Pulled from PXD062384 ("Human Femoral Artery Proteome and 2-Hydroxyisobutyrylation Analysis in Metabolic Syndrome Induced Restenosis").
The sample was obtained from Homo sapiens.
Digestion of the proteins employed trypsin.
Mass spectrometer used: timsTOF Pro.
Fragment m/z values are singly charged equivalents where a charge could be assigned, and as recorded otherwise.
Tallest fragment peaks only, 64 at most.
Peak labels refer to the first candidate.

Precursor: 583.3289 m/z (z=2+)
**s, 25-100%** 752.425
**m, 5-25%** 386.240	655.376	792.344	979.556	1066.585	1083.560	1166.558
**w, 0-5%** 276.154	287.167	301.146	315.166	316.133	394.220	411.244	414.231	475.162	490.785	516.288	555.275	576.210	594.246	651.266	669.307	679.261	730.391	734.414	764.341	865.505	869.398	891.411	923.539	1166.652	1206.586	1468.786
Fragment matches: b4 at 301.146, int(SGGL) at 315.166, a5 at 386.240, y3-NH3 at 394.220, y3 at 411.244, b5 at 414.231, y5 at 655.376, y6 at 752.425, y7 at 865.505, y9 at 979.556, y10 at 1066.585
Proposed peptide: VSGGLPLMHVR (secure, 99%)
Calculated monoisotopic mass: 1164.6437 Da
Precursor error: -0.4 ppm
Bonds covered: 6 of 10
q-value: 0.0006
Protein: Intermembrane lipid transfer protein VPS13C (VPS13C, Q709C8)
Organism: Homo sapiens
Residues whose order the peaks leave open: L7-M8, H9-R11